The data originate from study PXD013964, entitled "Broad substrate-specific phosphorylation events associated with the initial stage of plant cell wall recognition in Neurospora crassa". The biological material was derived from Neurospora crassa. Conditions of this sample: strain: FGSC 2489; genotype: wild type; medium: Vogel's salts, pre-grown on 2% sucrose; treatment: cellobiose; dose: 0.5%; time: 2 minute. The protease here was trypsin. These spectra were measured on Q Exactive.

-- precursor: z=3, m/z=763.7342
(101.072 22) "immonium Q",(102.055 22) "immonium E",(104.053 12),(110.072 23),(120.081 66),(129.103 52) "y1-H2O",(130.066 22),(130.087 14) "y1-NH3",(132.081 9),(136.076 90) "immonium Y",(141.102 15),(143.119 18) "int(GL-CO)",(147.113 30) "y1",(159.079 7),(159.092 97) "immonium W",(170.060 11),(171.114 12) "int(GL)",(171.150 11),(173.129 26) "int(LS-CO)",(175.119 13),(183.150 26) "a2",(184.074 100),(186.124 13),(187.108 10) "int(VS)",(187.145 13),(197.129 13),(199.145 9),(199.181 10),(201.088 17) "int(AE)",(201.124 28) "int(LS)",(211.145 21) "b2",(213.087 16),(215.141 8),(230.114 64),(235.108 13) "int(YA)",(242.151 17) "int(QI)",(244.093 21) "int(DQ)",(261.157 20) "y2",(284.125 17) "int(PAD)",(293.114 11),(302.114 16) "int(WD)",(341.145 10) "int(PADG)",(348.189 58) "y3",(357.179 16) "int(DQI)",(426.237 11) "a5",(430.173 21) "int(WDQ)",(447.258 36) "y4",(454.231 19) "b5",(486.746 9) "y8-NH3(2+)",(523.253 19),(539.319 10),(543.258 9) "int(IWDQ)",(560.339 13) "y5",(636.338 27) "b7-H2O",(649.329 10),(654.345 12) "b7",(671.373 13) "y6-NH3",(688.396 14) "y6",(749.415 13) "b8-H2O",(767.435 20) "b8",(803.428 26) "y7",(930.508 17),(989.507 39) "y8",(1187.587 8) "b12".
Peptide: IPADGLSIYAEGIWDQIVSNK (high)
Modifications: none
Molecular formula: C104H161N25O33
Theoretical neutral mass: 2288.1689 Da
Bonds covered: 13 of 20
Species: Neurospora crassa
Neutral mass: 2288.181 Da
Order not shown by the fragments: I1-P2, A3-G5, L6-S7, Y9-G12